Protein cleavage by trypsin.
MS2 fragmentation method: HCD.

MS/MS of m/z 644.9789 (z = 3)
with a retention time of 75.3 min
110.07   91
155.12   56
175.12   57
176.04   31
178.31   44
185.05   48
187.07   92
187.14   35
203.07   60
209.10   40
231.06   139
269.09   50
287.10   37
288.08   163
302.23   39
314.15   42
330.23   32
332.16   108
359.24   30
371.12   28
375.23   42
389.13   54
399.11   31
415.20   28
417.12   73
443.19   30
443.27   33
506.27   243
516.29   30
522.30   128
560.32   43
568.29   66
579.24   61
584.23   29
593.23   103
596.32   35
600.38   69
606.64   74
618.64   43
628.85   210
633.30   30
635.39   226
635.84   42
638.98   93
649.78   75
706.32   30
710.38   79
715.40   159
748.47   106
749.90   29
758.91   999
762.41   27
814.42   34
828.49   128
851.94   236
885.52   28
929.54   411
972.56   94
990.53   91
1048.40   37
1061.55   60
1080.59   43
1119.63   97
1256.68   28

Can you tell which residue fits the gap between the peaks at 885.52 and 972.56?
Difference 87.04, in line with serine (S) (residue mass 87.03).

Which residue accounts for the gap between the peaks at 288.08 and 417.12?
The step is 129.04; glutamate (E) has residue mass 129.04 and matches it.

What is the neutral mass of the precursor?
1931.915 Da. Working: subtract the proton mass 1.00728 from the m/z, then multiply by 3.

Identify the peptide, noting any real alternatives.
DDGEPYHFSHLLFLSR, 0.99

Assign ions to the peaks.
ion	m/z
y1 +R	175.12
y3 +LS	375.23
y4 +F	522.30
y5 +L	635.39
y6 +L	748.47
y7 +H	885.52
y7^2+	443.27
y8 +S	972.56
y9 +F	1119.63
y9^2+	560.32
y10 +H	1256.68
y10^2+	628.85
y11^2+ +Y	710.38
y12^2+ +P	758.91
y14^2+ +GE	851.94
y14^3+	568.29
y15^3+ +D	606.64
b2 +DD	231.06
b3 +G	288.08
b4 +E	417.12
b9	1048.40
b10^2+ +H	593.23
b11^2+ +L	649.78
y12-H2O^2+	749.90
y13-H2O^2+	814.42
b4-H2O	399.11
b10-H2O^2+	584.23
a2	203.07
a4	389.13
precursor-H2O^3+	638.98
GE internal	187.07
immonium H	110.07